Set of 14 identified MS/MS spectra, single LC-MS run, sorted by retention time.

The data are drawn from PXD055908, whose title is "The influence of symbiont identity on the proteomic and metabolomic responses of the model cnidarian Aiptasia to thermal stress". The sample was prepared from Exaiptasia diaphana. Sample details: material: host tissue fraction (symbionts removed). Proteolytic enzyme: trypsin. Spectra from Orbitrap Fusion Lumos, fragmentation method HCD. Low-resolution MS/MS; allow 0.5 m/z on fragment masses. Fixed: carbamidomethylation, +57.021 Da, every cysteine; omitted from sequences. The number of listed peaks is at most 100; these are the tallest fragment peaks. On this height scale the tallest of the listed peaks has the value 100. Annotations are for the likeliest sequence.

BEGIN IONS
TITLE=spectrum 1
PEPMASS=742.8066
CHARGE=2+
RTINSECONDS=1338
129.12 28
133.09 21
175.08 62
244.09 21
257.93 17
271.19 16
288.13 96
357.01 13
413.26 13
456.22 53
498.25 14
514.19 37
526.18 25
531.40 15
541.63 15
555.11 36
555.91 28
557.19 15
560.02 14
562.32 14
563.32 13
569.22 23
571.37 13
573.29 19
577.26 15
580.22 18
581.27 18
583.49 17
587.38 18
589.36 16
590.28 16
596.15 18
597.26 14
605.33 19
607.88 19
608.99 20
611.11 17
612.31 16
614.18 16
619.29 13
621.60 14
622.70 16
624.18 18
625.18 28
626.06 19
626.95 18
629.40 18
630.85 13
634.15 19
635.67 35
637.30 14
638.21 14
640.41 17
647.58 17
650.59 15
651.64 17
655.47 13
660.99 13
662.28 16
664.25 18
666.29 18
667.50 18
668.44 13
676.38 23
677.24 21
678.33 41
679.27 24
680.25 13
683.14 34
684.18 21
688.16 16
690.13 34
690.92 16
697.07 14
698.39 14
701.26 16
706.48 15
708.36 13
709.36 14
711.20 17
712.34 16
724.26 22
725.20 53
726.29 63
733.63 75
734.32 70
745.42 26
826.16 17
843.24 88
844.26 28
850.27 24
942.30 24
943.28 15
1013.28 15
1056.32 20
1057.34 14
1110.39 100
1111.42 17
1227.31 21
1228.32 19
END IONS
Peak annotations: 175.08 [y1] | 498.25 [y3] | 555.11 [y4] | 683.14 [y5] | 843.24 [y6] | 942.30 [y7] | 1056.32 [y8] | 1227.31 [y10] | 257.93 [b2] | 526.18 [b5-NH3] | 624.18 [b6-H2O] | 625.18 [b6-NH3] | 614.18 [y10++ or a6] | 733.63 [precursor-H2O++] | 844.26 [y6 M+1] | 943.28 [y7 M+1] | 1057.34 [y8 M+1] | 1228.32 [y10 M+1]
Best hit: QEGNNVCQGCYR (prob. 99%)
Modified residues: only the fixed ones; Precursor mass error: +3.6 ppm; Cleavages seen: 8 of 11; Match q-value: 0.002; Order taken from the database: Q1-E2, G3-N4, C10-Y11

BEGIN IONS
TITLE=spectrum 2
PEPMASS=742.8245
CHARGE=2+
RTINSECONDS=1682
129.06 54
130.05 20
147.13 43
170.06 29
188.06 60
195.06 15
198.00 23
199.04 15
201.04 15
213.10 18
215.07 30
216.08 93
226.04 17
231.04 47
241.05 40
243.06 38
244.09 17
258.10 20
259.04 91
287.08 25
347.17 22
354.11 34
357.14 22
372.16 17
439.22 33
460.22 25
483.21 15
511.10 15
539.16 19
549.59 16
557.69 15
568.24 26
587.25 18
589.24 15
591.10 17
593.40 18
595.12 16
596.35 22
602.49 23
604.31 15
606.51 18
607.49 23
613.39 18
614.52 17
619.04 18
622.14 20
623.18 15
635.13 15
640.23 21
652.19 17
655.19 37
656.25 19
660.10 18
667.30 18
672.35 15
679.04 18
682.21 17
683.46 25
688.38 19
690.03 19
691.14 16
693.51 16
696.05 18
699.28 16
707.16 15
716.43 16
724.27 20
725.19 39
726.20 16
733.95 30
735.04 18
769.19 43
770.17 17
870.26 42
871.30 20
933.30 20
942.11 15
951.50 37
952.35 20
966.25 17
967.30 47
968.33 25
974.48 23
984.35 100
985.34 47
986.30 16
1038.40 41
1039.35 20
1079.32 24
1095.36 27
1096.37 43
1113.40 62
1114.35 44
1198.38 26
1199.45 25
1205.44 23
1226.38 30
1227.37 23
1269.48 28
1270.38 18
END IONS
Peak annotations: 147.13 [y1] | 439.22 [y3] | 568.24 [y4] | 655.19 [y5] | 769.19 [y6] | 870.26 [y7] | 984.35 [y8] | 1113.40 [y9] | 1226.38 [y10] | 259.04 [b2] | 372.16 [b3] | 716.43 [b6] | 129.06 [y1-H2O] | 258.10 [y2-H2O] | 241.05 [b2-H2O] | 354.11 [b3-H2O] | 483.21 [b4-H2O] | 699.28 [b6-NH3] | 231.04 [a2] | 587.25 [a5] | 733.95 [precursor-H2O++] | 656.25 [y5 M+1] | 770.17 [y6 M+1] | 871.30 [y7 M+1] | 985.34 [y8 M+1] | 1114.35 [y9 M+1] | 1227.37 [y10 M+1]
Best hit: EELENTNSEYEK (prob. 99%)
Modified residues: none; Precursor mass error: +2.0 ppm; Cleavages seen: 9 of 11; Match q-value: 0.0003; Order taken from the database: Y10-E11

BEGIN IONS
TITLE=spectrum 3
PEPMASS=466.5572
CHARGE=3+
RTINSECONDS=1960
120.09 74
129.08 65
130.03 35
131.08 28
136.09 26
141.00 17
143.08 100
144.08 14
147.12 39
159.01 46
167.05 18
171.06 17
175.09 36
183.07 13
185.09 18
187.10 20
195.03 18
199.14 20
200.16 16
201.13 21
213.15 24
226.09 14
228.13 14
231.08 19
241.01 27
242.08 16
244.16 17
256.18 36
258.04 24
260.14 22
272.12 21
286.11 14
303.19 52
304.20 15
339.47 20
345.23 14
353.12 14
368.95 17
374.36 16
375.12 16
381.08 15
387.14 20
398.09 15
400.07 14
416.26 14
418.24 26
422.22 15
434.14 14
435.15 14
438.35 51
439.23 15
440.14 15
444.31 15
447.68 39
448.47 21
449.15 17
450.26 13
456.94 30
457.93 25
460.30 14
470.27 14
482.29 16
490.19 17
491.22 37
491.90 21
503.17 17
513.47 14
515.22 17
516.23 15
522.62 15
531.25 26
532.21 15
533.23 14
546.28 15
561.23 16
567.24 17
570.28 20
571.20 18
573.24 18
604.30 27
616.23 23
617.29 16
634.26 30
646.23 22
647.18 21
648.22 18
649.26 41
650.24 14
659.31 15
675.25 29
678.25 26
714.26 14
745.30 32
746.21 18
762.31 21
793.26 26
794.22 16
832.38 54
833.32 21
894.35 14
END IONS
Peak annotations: 175.09 [y1] | 303.19 [y2] | 418.24 [y3] | 531.25 [y4] | 894.35 [y7] | 447.68 [y7++] | 570.28 [y10++] | 434.14 [b8++] | 231.08 [a2] | 120.09 [F immonium]
Best hit: EEGTSTDFIDKR (prob. 99%)
Modified residues: none; Precursor mass error: +2.0 ppm; Cleavages seen: 6 of 11; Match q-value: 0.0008; Order taken from the database: G3-S5, T6-F8

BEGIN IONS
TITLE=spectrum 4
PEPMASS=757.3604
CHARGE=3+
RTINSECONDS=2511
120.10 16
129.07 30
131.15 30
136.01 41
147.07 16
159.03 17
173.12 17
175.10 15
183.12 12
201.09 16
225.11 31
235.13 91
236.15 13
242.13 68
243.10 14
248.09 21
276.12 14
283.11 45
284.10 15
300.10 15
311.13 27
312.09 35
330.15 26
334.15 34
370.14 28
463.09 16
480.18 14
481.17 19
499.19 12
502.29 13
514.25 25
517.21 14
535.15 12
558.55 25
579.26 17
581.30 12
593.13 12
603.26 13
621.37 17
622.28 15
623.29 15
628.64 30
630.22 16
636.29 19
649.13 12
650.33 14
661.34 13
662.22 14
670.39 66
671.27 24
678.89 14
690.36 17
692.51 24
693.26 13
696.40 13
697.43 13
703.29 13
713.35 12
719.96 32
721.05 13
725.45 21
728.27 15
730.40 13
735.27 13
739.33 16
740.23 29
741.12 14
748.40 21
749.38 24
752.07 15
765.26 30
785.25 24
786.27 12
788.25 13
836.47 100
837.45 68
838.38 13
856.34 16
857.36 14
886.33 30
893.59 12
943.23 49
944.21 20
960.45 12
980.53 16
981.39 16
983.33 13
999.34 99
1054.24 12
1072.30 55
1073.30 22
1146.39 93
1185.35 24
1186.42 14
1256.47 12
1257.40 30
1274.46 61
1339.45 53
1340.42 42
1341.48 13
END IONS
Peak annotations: 175.10 [y1] | 502.29 [y4] | 630.22 [y5] | 983.33 [y8] | 1185.35 [y10] | 1339.45 [y12] | 670.39 [y12++] | 719.96 [y13++] | 886.33 [y16++] | 980.53 [y18++] | 1054.24 [y19++] | 311.13 [b2] | 499.19 [b4] | 749.38 [y6-H2O] | 481.17 [b4-H2O] | 283.11 [a2] | 120.10 [F immonium] | 136.01 [Y immonium] | 1186.42 [y10 M+1] | 1340.42 [y12 M+1]
Best hit: YFTSVPHVPGSDESHQQAQR (prob. 99%)
Modified residues: none; Precursor mass error: +3.6 ppm; Cleavages seen: 10 of 19; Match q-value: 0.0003; Order taken from the database: T3-S4, V5-H7, P9-G10, S11-D12, E13-H15, Q17-Q19

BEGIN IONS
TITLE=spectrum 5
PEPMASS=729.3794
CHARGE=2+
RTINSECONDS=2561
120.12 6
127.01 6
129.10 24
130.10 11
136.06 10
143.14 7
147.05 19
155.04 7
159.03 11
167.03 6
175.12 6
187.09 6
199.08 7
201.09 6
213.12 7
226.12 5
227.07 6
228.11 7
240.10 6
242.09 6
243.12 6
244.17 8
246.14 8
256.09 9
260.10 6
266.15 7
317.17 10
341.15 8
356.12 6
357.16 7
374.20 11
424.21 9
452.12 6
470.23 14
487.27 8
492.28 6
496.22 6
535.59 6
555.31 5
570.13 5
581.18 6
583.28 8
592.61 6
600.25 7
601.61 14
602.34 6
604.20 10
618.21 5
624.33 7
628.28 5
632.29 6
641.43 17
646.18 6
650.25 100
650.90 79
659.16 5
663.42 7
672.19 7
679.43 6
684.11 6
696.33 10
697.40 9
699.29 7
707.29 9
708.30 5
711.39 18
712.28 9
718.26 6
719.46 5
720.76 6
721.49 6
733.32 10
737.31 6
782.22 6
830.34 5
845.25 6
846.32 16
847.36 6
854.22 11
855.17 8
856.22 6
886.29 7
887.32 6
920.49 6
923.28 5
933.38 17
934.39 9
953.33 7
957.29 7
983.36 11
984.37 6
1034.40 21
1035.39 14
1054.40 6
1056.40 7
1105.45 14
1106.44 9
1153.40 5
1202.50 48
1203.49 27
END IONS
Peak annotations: 147.05 [y1] | 246.14 [y2] | 317.17 [y3] | 604.20 [y6] | 733.32 [y7] | 846.32 [y8] | 933.38 [y9] | 1034.40 [y10] | 1105.45 [y11] | 1202.50 [y12] | 601.61 [y12++] | 650.25 [y13++] | 159.03 [b2] | 256.09 [b3] | 854.22 [b9] | 641.43 [y13-H2O++] | 707.29 [b8-H2O] | 424.21 [b5 or y8++] | 708.30 [b8-H2O M+1] | 847.36 [y8 M+1] | 855.17 [b9 M+1] | 934.39 [y9 M+1] | 1035.39 [y10 M+1] | 1106.44 [y11 M+1] | 1203.49 [y12 M+1]
Best hit: TGPPATSLETADAVK (prob. 99%)
Modified residues: none; Precursor mass error: +2.3 ppm; Cleavages seen: 11 of 14; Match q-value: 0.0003; Order taken from the database: T1-G2, T10-D12

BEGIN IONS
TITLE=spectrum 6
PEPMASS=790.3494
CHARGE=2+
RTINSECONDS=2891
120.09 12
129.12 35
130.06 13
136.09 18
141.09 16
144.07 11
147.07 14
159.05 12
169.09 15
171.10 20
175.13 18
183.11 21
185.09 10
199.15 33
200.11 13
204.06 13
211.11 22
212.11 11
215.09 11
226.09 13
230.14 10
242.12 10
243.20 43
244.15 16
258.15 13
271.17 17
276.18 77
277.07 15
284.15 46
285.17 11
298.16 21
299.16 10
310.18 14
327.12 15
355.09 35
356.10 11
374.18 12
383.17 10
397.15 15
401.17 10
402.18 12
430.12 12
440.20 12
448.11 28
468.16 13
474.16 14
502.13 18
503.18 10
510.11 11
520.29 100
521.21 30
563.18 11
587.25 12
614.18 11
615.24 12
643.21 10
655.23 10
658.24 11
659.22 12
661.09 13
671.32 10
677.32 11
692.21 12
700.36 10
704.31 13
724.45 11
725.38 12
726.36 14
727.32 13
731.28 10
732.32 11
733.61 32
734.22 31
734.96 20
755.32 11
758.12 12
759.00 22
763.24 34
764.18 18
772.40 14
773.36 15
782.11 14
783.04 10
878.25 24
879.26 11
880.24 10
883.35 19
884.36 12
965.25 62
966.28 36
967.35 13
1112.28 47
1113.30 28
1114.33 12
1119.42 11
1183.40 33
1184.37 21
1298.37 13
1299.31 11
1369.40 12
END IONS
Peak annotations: 175.13 [y1] | 276.18 [y2] | 448.11 [y4] | 563.18 [y5] | 692.21 [y6] | 763.24 [y7] | 878.25 [y8] | 965.25 [y9] | 1112.28 [y10] | 1183.40 [y11] | 1298.37 [y12] | 1369.40 [y13] | 733.61 [y14++] | 211.11 [b2] | 397.15 [b4] | 468.16 [b5] | 615.24 [b6] | 430.12 [y4-H2O] | 183.11 [a2] | 440.20 [a5] | 587.25 [a6] | 120.09 [F immonium] | 764.18 [y7 M+1] | 879.26 [y8 M+1] | 966.28 [y9 M+1] | 1113.30 [y10 M+1] | 1184.37 [y11 M+1] | 1299.31 [y12 M+1]
Best hit: IPADAFSDAEDGDTR (prob. 99%)
Modified residues: none; Precursor mass error: +2.8 ppm; Cleavages seen: 13 of 14; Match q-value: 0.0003; Order taken from the database: G12-D13

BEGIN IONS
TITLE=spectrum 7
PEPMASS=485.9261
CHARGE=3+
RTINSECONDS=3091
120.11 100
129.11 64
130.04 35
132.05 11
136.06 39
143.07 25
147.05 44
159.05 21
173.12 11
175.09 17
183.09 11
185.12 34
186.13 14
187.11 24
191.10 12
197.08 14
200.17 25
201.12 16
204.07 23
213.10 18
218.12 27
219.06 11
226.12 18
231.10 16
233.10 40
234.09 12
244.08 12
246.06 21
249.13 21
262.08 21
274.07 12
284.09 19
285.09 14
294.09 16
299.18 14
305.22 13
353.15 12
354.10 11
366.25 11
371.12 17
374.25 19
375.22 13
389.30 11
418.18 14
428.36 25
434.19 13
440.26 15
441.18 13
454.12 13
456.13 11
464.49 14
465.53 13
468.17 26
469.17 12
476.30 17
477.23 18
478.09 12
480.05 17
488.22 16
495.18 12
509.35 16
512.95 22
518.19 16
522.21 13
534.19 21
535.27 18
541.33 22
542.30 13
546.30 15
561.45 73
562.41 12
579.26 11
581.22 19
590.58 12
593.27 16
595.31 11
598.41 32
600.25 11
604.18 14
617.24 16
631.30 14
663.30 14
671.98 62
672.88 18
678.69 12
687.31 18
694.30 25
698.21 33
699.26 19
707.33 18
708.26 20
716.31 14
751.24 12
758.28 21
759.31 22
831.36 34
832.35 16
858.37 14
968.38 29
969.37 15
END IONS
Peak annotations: 147.05 [y1] | 218.12 [y2] | 374.25 [y4] | 617.24 [y6] | 716.31 [y7] | 831.36 [y8] | 968.38 [y9] | 541.33 [y10++] | 598.41 [y11++] | 671.98 [y12++] | 488.22 [b4] | 477.23 [b8++] | 129.11 [y1-H2O] | 561.45 [b10-H2O++] | 233.10 [a2] | 120.11 [F immonium] | 832.35 [y8 M+1] | 969.37 [y9 M+1]
Best hit: LFNLHDVNEGVAK (prob. 99%)
Modified residues: none; Precursor mass error: +3.2 ppm; Cleavages seen: 11 of 12; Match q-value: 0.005; Order taken from the database: G10-V11

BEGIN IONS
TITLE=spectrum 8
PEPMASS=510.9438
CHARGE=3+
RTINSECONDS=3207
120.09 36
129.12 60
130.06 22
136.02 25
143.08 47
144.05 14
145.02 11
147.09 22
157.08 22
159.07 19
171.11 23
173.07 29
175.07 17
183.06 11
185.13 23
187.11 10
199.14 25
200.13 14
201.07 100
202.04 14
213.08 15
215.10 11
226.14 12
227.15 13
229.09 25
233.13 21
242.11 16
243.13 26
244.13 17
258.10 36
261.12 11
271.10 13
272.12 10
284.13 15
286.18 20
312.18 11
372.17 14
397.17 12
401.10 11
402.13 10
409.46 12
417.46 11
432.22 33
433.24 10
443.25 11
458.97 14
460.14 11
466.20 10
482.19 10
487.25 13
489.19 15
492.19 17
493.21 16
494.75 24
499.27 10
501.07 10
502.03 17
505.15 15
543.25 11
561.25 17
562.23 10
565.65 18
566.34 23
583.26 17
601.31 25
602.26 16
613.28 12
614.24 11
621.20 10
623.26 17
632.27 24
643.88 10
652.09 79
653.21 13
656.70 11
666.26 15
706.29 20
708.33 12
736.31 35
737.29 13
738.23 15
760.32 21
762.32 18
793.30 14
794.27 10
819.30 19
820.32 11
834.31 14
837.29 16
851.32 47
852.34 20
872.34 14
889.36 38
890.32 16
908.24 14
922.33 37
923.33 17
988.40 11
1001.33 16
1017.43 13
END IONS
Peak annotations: 175.07 [y1] | 432.22 [y4] | 561.25 [y5] | 632.27 [y6] | 760.32 [y7] | 889.36 [y8] | 1017.43 [y9] | 601.31 [y11++] | 652.09 [y12++] | 708.33 [y13++] | 229.09 [b2] | 401.10 [b4] | 201.07 [a2] | 505.15 [precursor-H2O+++] | 433.24 [y4 M+1] | 890.32 [y8 M+1]
Best hit: DLTALKEQAEGVTR (prob. 99%)
Modified residues: none; Precursor mass error: +3.0 ppm; Cleavages seen: 11 of 13; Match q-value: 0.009; Order taken from the database: G11-T13

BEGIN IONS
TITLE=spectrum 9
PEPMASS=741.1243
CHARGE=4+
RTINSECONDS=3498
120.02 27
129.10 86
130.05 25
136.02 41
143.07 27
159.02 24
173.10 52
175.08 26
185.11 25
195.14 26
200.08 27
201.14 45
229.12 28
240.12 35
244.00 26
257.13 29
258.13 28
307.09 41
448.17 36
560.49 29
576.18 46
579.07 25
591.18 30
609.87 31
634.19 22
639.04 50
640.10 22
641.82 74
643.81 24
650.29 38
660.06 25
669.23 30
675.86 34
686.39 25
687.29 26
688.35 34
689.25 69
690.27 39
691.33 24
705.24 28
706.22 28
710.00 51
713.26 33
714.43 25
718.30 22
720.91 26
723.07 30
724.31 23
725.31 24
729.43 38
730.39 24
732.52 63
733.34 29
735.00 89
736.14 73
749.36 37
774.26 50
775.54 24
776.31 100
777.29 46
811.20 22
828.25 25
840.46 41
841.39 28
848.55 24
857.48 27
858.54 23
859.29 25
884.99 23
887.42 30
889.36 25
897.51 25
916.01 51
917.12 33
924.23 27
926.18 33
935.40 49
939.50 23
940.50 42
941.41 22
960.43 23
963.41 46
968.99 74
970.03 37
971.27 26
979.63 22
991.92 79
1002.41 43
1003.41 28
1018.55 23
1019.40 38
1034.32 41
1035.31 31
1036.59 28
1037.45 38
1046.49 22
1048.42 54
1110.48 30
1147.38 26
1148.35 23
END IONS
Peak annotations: 175.08 [y1] | 448.17 [y4] | 576.18 [y5] | 689.25 [y6] | 776.31 [y7] | 889.36 [y8] | 774.26 [y14++] | 229.12 [b2] | 713.26 [b6] | 828.25 [b7] | 643.81 [b11++] | 916.01 [b16++] | 1037.45 [b18++] | 201.14 [a2] | 690.27 [y6 M+1] | 777.29 [y7 M+1]
Best hit: VEQEKVDLDTEKSTLDQNLSLQESGR (prob. 99%)
Modified residues: none; Precursor mass error: +3.6 ppm; Cleavages seen: 12 of 25; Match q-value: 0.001; Order taken from the database: V1-E2, Q3-V6, L8-E11, S13-D16, Q17-N18, E23-G25

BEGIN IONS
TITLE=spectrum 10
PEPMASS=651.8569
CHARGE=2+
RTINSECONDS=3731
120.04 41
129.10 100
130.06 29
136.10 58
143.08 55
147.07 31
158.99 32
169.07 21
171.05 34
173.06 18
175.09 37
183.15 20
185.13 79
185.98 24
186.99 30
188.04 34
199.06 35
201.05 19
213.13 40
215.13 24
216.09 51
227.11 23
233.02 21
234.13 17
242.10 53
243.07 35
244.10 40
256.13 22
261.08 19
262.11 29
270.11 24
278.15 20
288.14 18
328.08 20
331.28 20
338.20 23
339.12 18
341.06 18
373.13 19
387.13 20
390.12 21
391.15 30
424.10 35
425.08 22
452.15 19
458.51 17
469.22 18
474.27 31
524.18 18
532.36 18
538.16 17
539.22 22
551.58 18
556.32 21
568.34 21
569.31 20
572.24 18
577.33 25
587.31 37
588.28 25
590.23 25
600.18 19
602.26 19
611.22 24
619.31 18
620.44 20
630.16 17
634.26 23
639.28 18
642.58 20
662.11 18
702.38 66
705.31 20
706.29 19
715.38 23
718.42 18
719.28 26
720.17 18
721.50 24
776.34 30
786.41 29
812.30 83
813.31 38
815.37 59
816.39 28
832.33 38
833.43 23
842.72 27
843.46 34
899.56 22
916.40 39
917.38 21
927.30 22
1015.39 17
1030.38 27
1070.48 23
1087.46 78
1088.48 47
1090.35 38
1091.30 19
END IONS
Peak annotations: 175.09 [y1] | 288.14 [y2] | 474.27 [y4] | 587.31 [y5] | 702.38 [y6] | 815.37 [y7] | 1087.46 [y10] | 216.09 [b2] | 1015.39 [b10] | 270.11 [y2-H2O] | 199.06 [b2-NH3] | 256.13 [b3-NH3] | 188.04 [a2] | 387.13 [b4 or y3] | 916.40 [y8 or b9] | 816.39 [y7 M+1] | 1088.48 [y10 M+1]
Best hit: NTGNTLDLSVLR (prob. 99%)
Modified residues: none; Precursor mass error: +4.1 ppm; Cleavages seen: 7 of 11; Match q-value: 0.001; Order taken from the database: N1-T2, G3-T5, S9-V10

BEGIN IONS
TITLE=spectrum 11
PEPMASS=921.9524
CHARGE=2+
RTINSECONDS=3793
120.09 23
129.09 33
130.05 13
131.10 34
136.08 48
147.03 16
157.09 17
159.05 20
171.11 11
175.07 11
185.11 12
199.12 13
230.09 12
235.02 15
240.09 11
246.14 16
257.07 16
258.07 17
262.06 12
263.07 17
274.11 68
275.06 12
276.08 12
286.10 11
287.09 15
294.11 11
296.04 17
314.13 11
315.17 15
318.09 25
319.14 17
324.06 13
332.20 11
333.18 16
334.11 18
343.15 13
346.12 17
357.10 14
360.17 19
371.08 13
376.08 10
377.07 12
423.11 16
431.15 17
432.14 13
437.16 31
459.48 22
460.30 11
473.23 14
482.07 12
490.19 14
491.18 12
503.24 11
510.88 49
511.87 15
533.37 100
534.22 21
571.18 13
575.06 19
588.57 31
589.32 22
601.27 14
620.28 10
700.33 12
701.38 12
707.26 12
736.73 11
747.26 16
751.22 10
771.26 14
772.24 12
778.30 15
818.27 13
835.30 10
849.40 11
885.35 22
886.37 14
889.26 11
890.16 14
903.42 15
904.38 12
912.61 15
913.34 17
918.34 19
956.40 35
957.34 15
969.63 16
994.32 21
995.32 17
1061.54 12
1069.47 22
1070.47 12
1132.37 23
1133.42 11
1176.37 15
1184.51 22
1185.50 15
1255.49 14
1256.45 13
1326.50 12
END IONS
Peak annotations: 175.07 [y1] | 360.17 [y3] | 473.23 [y4] | 601.27 [y5] | 700.33 [y6] | 771.26 [y7] | 885.35 [y8] | 956.40 [y9] | 1069.47 [y10] | 1184.51 [y11] | 1255.49 [y12] | 1326.50 [y13] | 371.08 [b4-NH3] | 571.18 [b6-NH3] | 886.37 [y8 M+1] | 957.34 [y9 M+1] | 1070.47 [y10 M+1] | 1185.50 [y11 M+1] | 1256.45 [y12 M+1]
Best hit: QGDSEAADLANAVQLQGR (prob. 90%)
Modified residues: none; Precursor mass error: +1.9 ppm; Cleavages seen: 12 of 17; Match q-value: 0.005; Order taken from the database: Q1-E5, Q16-G17

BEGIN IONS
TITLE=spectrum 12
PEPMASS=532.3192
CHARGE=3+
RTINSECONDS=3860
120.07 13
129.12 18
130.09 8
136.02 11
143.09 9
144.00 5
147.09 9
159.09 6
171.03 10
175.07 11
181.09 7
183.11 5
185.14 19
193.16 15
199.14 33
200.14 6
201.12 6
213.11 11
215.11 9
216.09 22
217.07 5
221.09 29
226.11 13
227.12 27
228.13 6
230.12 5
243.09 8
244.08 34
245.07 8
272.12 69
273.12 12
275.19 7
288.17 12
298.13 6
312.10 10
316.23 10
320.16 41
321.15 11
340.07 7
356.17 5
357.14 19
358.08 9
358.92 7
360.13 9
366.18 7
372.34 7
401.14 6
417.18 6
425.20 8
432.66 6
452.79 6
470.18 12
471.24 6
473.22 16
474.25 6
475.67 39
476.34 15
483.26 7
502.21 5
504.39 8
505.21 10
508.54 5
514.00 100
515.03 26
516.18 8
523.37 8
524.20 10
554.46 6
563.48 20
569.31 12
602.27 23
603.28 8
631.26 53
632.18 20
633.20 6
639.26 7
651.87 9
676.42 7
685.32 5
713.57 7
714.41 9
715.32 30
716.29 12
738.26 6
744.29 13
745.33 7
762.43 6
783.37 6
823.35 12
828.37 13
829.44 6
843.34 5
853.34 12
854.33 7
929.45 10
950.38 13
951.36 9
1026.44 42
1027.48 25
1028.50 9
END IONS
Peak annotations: 147.09 [y1] | 244.08 [y2] | 372.34 [y3] | 473.22 [y4] | 602.27 [y5] | 715.32 [y6] | 828.37 [y7] | 929.45 [y8] | 1026.44 [y9] | 514.00 [y9++] | 563.48 [y10++] | 357.14 [b3] | 470.18 [b4] | 569.31 [b5] | 226.11 [y2-H2O] | 340.07 [b3-NH3] | 216.09 [a2] | 474.25 [y4 M+1] | 716.29 [y6 M+1] | 829.44 [y7 M+1] | 1027.48 [y9 M+1]
Best hit: NELLVPTILETKPK (prob. 98%)
Modified residues: none; Precursor mass error: +1.0 ppm; Cleavages seen: 11 of 13; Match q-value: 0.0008; Order taken from the database: N1-L3

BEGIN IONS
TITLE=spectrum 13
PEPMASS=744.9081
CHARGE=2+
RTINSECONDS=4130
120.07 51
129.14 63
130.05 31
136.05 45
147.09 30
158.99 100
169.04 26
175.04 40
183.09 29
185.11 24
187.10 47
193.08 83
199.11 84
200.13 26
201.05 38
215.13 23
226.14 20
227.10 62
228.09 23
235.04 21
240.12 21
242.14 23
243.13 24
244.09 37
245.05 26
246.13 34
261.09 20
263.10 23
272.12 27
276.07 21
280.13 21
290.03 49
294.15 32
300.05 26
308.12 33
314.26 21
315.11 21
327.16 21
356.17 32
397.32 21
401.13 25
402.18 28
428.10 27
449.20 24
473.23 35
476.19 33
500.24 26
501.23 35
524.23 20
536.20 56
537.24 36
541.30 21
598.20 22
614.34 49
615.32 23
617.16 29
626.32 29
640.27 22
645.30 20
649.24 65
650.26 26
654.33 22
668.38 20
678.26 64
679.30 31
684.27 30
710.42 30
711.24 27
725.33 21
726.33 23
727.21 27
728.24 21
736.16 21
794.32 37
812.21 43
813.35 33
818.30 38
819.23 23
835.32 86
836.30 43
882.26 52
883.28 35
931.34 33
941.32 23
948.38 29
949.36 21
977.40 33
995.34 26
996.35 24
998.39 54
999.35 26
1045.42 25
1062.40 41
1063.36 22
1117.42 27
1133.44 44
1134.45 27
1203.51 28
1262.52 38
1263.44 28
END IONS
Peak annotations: 147.09 [y1] | 449.20 [y5] | 536.20 [y6] | 649.24 [y7] | 835.32 [y8] | 948.38 [y9] | 1062.40 [y10] | 1133.44 [y11] | 1262.52 [y12] | 227.10 [b2] | 356.17 [b3] | 541.30 [b5] | 654.33 [b6] | 1045.42 [y10-NH3] | 524.23 [b5-NH3] | 199.11 [a2] | 626.32 [a6] | 158.99 [W immonium] | 650.26 [y7 M+1] | 836.30 [y8 M+1] | 949.36 [y9 M+1] | 1063.36 [y10 M+1] | 1134.45 [y11 M+1] | 1263.44 [y12 M+1]
Best hit: ILEANLWLSSGGTK (prob. 99%)
Modified residues: none; Precursor mass error: +2.2 ppm; Cleavages seen: 9 of 13; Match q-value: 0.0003; Order taken from the database: S10-T13

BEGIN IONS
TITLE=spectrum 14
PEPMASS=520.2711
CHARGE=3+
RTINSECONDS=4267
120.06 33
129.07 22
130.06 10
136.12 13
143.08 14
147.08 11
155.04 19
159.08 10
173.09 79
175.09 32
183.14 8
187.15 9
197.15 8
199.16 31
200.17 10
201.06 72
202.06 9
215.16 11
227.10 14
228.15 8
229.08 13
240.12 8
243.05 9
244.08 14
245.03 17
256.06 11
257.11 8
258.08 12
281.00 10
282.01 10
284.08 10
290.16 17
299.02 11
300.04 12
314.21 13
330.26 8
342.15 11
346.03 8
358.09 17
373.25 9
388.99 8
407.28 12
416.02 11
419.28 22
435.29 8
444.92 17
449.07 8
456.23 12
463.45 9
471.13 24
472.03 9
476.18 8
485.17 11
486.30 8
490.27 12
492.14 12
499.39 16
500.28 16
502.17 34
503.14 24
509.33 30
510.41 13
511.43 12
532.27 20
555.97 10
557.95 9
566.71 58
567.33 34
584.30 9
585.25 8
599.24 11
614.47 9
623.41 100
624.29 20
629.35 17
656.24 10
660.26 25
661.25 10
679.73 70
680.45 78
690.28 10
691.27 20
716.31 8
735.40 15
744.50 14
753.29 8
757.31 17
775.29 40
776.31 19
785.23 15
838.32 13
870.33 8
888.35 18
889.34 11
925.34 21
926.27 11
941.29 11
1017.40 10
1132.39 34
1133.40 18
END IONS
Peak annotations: 175.09 [y1] | 290.16 [y2] | 419.28 [y3] | 532.27 [y4] | 660.26 [y5] | 775.29 [y6] | 888.35 [y7] | 444.92 [y7++] | 1017.40 [y8] | 509.33 [y8++] | 1132.39 [y9] | 566.71 [y9++] | 623.41 [y10++] | 679.73 [y11++] | 744.50 [y12++] | 201.06 [b2] | 314.21 [b3] | 870.33 [y7-H2O] | 173.09 [a2] | 661.25 [y5 M+1] | 776.31 [y6 M+1] | 889.34 [y7 M+1] | 1133.40 [y9 M+1]
Best hit: AELLDEIDKLEDR (prob. 99%)
Modified residues: none; Precursor mass error: +1.8 ppm; Cleavages seen: 12 of 12; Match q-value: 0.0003; Order taken from the database: none